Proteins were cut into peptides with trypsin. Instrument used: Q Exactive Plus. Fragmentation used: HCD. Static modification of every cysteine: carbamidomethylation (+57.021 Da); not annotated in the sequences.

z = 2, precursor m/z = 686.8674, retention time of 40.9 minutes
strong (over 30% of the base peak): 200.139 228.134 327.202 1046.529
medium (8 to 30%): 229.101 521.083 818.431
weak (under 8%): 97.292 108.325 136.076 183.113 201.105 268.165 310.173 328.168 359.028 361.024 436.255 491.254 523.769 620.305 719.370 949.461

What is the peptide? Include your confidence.
NLVPMVVEQTSR 99%

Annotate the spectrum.
* 200.139 = a2
* 201.105 = PM-CO internal
* 228.134 = b2
* 229.101 = PM internal
* 310.173 = b3-NH3
* 327.202 = b3
* 328.168 = VPM internal
* 491.254 = y4
* 523.769 = y9 2+
* 620.305 = y5
* 719.370 = y6
* 818.431 = y7
* 949.461 = y8
* 1046.529 = y9

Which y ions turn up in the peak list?
y4, y5, y6, y7, y8 and y9.

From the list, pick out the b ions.
b2 and b3.